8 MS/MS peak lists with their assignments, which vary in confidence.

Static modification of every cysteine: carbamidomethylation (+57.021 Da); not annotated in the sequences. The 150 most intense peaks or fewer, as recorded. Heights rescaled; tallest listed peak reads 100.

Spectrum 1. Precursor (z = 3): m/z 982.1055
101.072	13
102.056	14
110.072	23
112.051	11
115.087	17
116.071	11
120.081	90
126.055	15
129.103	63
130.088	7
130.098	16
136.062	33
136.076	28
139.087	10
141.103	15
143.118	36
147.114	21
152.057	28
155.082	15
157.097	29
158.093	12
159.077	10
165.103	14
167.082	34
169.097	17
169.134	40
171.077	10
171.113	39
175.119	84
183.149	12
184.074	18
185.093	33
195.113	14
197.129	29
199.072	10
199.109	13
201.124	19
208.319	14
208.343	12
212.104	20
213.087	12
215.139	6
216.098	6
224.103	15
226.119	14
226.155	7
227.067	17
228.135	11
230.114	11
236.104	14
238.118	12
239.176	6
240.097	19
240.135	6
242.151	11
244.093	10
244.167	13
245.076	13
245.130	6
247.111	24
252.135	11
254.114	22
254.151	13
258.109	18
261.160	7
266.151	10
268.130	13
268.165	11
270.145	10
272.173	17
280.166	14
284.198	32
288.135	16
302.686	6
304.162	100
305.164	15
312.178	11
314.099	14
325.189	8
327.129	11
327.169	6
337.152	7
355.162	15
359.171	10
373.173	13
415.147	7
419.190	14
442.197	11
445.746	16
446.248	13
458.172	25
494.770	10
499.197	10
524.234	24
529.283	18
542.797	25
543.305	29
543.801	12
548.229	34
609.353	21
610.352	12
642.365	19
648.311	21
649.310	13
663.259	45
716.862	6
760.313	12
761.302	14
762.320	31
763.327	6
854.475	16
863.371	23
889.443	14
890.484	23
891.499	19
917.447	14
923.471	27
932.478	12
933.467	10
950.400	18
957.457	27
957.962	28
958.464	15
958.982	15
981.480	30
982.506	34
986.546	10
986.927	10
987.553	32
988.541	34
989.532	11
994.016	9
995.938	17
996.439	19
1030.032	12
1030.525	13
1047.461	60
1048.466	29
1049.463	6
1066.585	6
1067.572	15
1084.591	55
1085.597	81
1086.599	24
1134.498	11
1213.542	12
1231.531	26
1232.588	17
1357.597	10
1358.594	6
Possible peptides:
- GILFGTAPVPSSTSSSGS(ph)PSPSTVDEDER (40%)
- GILFGT(ph)APVPSSTSSSGSPSPSTVDEDER (15%)
- GILFGTAPVPSSTSS(ph)SGSPSPSTVDEDER (10%)
- GILFGTAPVPSSTSSS(ph)GSPSPSTVDEDER (10%)
Too few site-determining ions to place the modification firmly.
Measured neutral mass: 2943.295 Da
Annotated peaks, taking the likeliest candidate:
ion	m/z
y1	175.119
y2	304.162
y3	419.190
y4	548.229
y5	663.259
y6	762.320
y7	863.371
y8	950.400
y9	1047.461
y9(2+)	524.234
y10	1134.498
y11	1231.531
b2	171.113
b3	284.198
y1-17	158.093
y11-18	1213.542
y13-98	1357.597
y20-98(2+)	995.938
b7-18	642.365
a2	143.118
internal-GTA-18	212.104
internal-GTA	230.114
internal-TAP-18	252.135
internal-APV	268.165
internal-TAP	270.145
internal-GTAP	327.169
internal-PSST	373.173
imm E	102.056
imm F	120.081
y2 13C	305.164
y6 13C	763.327
y20-98(2+) 13C	996.439
y9 13C	1048.466
y9 13C2	1049.463
y13-98 13C	1358.594

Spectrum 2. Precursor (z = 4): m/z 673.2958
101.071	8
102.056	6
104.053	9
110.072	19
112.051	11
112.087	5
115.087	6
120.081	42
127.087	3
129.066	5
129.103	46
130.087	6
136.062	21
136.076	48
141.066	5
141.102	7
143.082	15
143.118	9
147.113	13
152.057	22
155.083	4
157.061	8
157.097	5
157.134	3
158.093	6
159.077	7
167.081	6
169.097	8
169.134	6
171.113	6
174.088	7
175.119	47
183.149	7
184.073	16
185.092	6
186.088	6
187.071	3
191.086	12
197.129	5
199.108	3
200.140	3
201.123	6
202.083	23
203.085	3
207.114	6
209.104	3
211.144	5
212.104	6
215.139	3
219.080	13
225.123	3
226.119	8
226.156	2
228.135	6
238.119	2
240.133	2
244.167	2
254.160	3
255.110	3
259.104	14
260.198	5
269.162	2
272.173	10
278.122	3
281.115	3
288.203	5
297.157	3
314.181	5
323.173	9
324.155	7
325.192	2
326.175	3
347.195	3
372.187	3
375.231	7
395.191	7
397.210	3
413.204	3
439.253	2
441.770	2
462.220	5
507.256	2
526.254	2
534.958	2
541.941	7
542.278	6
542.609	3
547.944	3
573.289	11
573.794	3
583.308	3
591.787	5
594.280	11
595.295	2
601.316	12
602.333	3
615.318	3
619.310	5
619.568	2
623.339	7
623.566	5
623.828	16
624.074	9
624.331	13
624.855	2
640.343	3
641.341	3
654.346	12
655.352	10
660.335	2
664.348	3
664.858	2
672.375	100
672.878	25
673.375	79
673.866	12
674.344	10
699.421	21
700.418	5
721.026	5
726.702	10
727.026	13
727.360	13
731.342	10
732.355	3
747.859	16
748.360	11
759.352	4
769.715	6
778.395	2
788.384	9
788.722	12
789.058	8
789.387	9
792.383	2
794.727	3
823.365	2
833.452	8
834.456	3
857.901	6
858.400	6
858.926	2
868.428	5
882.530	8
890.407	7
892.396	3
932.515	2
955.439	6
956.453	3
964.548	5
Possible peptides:
- NSGIYANGTGYGS(ph)SVNLSHHSASSSR (45%)
- NSGIYANGTGYGSS(ph)VNLSHHSASSSR (40%)
Too few site-determining ions to place the modification firmly.
Source protein: LRR-containing protein second PH domain-containing protein (NCU06181, Q7SBI9); Measured neutral mass: 2689.154 Da
Annotated peaks, taking the likeliest candidate:
ion	m/z
y1	175.119
y5	507.256
y6	594.280
y7	731.342
y9	955.439
y11(2+)	591.787
b2	202.083
b3	259.104
b4	372.187
y1-17	158.093
y10-17(2+)	526.254
y15-98(2+)	747.859
y17-98(2+)	857.901
b2-18	184.073
b8-18	759.352
a2	174.088
imm H	110.072
imm R-17	112.087
imm Y	136.076
b2 13C	203.085
y15-98(2+) 13C	748.360
y17-98(2+) 13C	858.400

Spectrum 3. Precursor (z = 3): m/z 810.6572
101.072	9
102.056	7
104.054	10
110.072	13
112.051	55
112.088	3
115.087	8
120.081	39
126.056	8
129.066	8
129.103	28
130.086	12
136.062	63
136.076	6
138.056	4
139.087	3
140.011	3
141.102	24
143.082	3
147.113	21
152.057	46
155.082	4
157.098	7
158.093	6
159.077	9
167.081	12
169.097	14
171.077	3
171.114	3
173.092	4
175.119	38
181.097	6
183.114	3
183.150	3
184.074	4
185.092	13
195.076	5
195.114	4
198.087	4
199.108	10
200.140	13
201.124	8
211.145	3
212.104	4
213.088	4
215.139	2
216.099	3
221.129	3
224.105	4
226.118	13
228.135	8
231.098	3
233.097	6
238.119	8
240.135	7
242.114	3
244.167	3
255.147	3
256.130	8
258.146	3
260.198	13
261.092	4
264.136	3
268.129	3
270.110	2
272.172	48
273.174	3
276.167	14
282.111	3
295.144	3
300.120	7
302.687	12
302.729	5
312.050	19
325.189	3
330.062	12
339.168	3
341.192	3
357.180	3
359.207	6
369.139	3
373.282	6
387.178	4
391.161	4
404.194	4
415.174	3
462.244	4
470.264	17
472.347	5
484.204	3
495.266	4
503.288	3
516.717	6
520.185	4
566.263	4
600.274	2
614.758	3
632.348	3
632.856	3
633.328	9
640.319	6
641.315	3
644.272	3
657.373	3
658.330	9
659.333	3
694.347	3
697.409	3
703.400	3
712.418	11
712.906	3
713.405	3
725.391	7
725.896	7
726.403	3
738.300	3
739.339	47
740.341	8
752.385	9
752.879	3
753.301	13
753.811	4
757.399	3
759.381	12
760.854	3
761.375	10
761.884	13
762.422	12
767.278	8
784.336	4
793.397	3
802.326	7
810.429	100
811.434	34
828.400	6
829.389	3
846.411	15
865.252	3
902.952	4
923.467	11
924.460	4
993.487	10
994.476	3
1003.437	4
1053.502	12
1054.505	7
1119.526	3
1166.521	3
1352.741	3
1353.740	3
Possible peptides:
- GAS(ph)PSDFGT(ph)PTSATFSTGQNSPR (30%)
- GAS(ph)PSDFGTPTS(ph)ATFSTGQNSPR (10%)
- GASPSDFGT(ph)PTS(ph)ATFSTGQNSPR (5%)
- GASPS(ph)DFGT(ph)PTSATFSTGQNSPR (5%)
Too few site-determining ions to place the modification firmly.
Measured neutral mass: 2428.950 Da
Annotated peaks, taking the likeliest candidate:
ion	m/z
y1	175.119
y2	272.172
y3	359.207
y6	658.330
y7	759.381
y8	846.411
y9	993.487
b2	129.066
y1-17	158.093
y2-17	255.147
y3-18	341.192
y6-18	640.319
y8-18	828.400
y8-17	829.389
b3-98	198.087
b4-98	295.144
b7-98	644.272
a2	101.072
internal-PSD-18	282.111
internal-PSD	300.120
internal-PTSA	357.180
imm R-17	112.088
imm F	120.081
y2 13C	273.174
y6 13C	659.333

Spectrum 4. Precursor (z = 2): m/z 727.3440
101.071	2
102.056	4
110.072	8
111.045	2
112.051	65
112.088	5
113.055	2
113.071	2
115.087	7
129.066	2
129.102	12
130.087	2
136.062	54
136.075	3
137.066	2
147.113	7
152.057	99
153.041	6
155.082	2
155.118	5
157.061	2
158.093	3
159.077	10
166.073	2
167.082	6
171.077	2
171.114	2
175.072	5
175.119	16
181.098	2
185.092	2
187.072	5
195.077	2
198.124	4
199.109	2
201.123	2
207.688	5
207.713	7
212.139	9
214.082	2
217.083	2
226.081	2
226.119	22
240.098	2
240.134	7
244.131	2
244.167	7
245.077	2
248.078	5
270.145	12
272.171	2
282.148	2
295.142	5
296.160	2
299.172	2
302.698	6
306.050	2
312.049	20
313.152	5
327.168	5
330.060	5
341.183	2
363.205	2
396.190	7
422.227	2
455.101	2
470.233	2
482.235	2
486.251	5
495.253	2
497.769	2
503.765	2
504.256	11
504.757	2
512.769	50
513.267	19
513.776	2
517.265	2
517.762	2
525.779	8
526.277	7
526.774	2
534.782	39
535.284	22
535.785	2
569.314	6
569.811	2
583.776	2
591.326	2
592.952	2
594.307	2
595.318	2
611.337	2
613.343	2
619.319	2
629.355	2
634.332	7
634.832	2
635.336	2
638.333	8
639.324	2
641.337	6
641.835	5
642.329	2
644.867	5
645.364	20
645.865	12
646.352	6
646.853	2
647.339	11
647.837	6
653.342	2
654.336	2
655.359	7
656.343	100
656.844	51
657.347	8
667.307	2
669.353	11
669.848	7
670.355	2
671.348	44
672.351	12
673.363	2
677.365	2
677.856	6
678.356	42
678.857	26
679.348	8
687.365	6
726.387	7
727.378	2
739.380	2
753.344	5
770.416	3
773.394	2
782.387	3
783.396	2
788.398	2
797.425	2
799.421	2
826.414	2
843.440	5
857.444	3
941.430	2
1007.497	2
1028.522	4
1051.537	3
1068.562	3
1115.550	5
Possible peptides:
- SSLPQST(ph)PGRTSR (30%)
- SSLPQS(ph)TPGRTSR (30%)
- SSLPQSTPGRTS(ph)R (20%)
- SSLPQSTPGRT(ph)SR (15%)
Too few site-determining ions to place the modification firmly.
Source protein: RanBD1 domain-containing protein (NCU06644, Q1K6W4); Measured neutral mass: 1452.673 Da
Annotated peaks, taking the likeliest candidate:
ion	m/z
y1	175.119
y3	363.205
y8	941.430
y10(2+)	583.776
b2	175.072
y1-17	158.093
y6-18	655.359
y6-17	656.343
y8-98	843.440
y8-98(2+)	422.227
y9-98(2+)	486.251
y10-98	1068.562
y10-98(2+)	534.782
y11-98(2+)	591.326
b2-18	157.061
b3-18	270.145
b5-18	495.253
p-98(2+)	678.356
internal-PQS-18	295.142
internal-PQS	313.152
imm Q	101.071
imm R-17	112.088
y10-98(2+) 13C	535.284
y10-98(2+) 13C2	535.785
y6-17 13C	657.347
p-98(2+) 13C	678.857

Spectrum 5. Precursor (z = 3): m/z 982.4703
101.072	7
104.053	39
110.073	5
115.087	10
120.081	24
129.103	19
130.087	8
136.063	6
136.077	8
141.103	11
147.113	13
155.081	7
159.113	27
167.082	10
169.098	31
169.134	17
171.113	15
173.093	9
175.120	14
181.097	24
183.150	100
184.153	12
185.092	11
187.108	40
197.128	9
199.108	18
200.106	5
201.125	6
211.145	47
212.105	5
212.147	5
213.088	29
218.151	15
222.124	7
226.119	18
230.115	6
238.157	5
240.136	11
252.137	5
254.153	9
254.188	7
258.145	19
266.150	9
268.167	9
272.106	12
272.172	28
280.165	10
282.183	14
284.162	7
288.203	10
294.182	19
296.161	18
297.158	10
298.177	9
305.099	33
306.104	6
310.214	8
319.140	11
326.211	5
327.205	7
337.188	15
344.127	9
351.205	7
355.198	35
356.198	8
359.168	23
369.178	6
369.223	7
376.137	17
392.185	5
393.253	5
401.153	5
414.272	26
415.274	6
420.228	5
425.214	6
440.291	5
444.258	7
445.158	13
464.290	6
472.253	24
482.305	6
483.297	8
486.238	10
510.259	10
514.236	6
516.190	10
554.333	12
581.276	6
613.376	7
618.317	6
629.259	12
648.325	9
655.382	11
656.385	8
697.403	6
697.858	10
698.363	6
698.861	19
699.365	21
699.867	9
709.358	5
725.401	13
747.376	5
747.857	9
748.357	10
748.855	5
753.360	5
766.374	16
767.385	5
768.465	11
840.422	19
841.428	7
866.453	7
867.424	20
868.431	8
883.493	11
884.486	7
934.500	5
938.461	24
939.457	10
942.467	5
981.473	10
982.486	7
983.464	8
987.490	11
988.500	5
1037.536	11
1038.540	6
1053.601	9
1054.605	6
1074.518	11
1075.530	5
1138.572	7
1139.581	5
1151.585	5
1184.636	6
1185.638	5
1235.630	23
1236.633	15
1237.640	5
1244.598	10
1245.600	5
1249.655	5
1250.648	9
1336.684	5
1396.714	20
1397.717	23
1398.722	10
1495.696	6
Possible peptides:
- SDRIPGVDFSTS(ph)PVATPTVATGAQTDFK (50%)
- SDRIPGVDFSTSPVAT(ph)PTVATGAQTDFK (35%)
- SDRIPGVDFST(ph)SPVATPTVATGAQTDFK (10%)
Too few site-determining ions to place the modification firmly.
Source protein: AMP-activated protein kinase glycogen-binding domain-containing protein (NCU03870, V5IM39); Measured neutral mass: 2944.389 Da
Annotated peaks, taking the likeliest candidate:
ion	m/z
y1	147.113
y2	294.182
y4	510.259
y6	709.358
y7	766.374
y8	867.424
y9	938.461
y10	1037.536
y11	1138.572
y12	1235.630
y12(2+)	618.317
y13	1336.684
b3	359.168
b4	472.253
b7	725.401
b8	840.422
b9	987.490
b10	1074.518
y1-18	129.103
y1-17	130.087
y3-17	392.185
y7-18	748.357
y8-18(2+)	425.214
b12-98	1244.598
a4	444.258
a7	697.403
internal-ATG-18	212.105
internal-ATG	230.115
internal-PGV	254.153
internal-IPG	268.167
internal-PTV-18	280.165
internal-PTV	298.177
internal-PGVD	369.178
imm Q	101.072
imm F	120.081
b8 13C	841.428
y8 13C	868.431
y9 13C	939.457
b9 13C	988.500
y10 13C	1038.540
b10 13C	1075.530
y11 13C	1139.581
y12 13C	1236.633
y12 13C2	1237.640
b12-98 13C	1245.600

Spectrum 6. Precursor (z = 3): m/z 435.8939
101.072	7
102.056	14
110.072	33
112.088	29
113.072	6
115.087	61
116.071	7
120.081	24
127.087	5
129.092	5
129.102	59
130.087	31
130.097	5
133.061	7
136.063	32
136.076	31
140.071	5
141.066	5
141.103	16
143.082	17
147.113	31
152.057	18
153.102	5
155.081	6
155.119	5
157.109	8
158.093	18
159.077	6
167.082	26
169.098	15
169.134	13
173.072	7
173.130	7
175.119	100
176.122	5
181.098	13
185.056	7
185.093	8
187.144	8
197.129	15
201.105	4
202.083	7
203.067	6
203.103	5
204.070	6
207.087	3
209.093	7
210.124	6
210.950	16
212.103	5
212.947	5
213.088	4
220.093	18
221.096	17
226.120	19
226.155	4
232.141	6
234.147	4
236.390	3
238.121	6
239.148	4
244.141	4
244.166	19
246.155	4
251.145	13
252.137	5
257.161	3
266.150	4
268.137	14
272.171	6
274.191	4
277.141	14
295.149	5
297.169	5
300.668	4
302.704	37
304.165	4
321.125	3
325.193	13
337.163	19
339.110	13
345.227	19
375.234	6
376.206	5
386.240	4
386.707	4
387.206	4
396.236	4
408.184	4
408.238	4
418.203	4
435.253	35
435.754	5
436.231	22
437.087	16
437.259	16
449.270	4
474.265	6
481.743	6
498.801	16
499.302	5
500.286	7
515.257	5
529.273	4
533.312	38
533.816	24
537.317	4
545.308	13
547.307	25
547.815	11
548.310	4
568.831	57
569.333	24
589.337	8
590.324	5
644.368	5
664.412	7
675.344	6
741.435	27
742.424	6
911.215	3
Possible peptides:
- AAS(ph)VRPVAEAVR (99%)
Intensity explained: 33%; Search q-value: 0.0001; Source protein: Uncharacterized protein (NCU05265, Q7S8C0); Measured neutral mass: 1304.660 Da
Annotated peaks:
ion	m/z
y1	175.119
y2	274.191
y3	345.227
y4	474.265
y5	545.308
y6	644.368
y7	741.435
y8(2+)	449.270
y9(2+)	498.801
b2	143.082
y1-18	157.109
y1-17	158.093
y2-17	257.161
y10-98(2+)	533.312
y11-98(2+)	568.831
b3-98	212.103
a2	115.087
imm E	102.056
imm R-17	112.088
y1 13C	176.122
y9(2+) 13C	499.302
y10-98(2+) 13C	533.816
y11-98(2+) 13C	569.333

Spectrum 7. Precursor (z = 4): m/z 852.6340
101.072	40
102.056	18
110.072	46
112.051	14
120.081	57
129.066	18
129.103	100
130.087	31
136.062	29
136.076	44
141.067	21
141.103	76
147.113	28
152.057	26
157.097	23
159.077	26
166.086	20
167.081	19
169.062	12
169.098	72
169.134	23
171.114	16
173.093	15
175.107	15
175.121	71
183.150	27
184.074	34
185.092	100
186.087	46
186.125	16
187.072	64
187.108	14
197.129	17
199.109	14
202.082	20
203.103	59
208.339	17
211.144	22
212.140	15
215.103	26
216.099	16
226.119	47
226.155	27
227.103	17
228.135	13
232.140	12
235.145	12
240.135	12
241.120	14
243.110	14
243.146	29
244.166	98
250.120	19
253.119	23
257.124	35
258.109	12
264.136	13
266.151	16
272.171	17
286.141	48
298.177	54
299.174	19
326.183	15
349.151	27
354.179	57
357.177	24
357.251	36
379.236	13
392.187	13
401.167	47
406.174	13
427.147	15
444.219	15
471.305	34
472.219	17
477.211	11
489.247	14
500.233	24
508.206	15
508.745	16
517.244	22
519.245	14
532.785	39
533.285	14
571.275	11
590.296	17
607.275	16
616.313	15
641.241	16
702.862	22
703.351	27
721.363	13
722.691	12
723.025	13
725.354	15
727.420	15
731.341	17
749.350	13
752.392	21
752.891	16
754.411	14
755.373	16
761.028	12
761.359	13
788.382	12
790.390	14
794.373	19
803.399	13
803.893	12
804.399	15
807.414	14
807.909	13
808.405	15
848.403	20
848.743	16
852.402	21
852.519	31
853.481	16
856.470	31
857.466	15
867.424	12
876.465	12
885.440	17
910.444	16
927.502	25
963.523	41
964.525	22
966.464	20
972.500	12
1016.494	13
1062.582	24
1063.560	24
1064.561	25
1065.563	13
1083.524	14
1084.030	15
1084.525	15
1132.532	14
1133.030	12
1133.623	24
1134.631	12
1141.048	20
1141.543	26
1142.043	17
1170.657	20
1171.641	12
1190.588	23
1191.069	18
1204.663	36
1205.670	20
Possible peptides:
- TTIPAGQYVDAES(ph)QHQVGS(ph)VDHAEQQPAKR (60%)
- TTIPAGQY(ph)VDAESQHQVGS(ph)VDHAEQQPAKR (15%)
Too few site-determining ions to place the modification firmly.
Measured neutral mass: 3406.507 Da
Annotated peaks, taking the likeliest candidate:
ion	m/z
y1	175.121
y4	471.305
y6	727.420
y6(3+)	243.146
y7	856.470
y8	927.502
y9	1064.561
y9(2+)	532.785
y10(2+)	590.296
b2	203.103
y14-98(2+)	752.392
b2-18	185.092
b3-18	298.177
a2	175.107
internal-PAG	226.119
internal-AGQ	257.124
internal-VDA	286.141
internal-GQY	349.151
internal-QQP	354.179
internal-PAGQY	517.244
internal-PAGQYV	616.313
imm Q	101.072
imm E	102.056
imm H	110.072
imm Y	136.076
y9(2+) 13C	533.285
y14-98(2+) 13C	752.891
y7 13C	857.466
y9 13C	1065.563

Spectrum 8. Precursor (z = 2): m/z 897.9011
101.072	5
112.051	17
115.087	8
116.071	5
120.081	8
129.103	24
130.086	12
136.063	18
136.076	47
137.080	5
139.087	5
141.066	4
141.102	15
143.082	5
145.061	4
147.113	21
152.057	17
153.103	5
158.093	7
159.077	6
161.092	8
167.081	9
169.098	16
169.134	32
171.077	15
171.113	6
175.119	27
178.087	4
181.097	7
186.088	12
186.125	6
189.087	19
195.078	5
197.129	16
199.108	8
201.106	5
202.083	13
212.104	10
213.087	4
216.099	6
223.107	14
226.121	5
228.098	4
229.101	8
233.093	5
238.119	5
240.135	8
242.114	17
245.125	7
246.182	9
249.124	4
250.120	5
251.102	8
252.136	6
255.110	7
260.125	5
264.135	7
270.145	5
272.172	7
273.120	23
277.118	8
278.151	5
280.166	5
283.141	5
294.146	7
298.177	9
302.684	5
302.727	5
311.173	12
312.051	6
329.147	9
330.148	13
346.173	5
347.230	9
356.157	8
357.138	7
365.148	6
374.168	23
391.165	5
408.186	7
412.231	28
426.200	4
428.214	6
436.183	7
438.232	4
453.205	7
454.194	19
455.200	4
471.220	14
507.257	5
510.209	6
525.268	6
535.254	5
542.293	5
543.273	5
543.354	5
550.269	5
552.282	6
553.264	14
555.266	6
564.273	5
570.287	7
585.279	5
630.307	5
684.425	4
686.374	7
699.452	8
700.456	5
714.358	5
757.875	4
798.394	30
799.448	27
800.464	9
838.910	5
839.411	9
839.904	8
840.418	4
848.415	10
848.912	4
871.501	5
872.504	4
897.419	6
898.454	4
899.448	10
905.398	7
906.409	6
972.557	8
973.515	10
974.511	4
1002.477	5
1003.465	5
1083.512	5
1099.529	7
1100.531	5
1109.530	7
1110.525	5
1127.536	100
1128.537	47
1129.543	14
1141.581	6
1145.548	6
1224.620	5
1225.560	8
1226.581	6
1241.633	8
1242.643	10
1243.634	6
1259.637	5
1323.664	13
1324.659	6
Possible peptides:
- TSANPVPMTPASMPAS(ph)R (65%)
- TSANPVPMT(ph)PASMPASR (20%)
- TSANPVPMTPAS(ph)MPASR (5%)
Too few site-determining ions to place the modification firmly.
Source protein: C6 finger domain-containing protein (NCU01243, Q7S783); Measured neutral mass: 1793.788 Da
Annotated peaks, taking the likeliest candidate:
ion	m/z
y1	175.119
y4	510.209
b2	189.087
b3	260.125
b4	374.168
b5	471.220
b6	570.287
y1-17	158.093
y4-98	412.231
y5-98	543.273
y6-98	630.307
y11-98	1127.536
y11-98(2+)	564.273
y13-98	1323.664
b2-18	171.077
b3-18	242.114
b4-18	356.157
b4-17	357.138
b5-18	453.205
b5-17	454.194
b6-18	552.282
b6-17	553.264
a2	161.092
a4	346.173
a6	542.293
internal-TPA-18	252.136
internal-SAN-18	255.110
internal-TPA	270.145
internal-SAN	273.120
internal-ANP	283.141
internal-NPV	311.173
internal-PMT	330.148
b5-17 13C	455.200
y11-98 13C	1128.537
y11-98 13C2	1129.543
y13-98 13C	1324.659

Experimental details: The analysed material came from Neurospora crassa. The protease used was trypsin. The mass spectrometer was Q Exactive.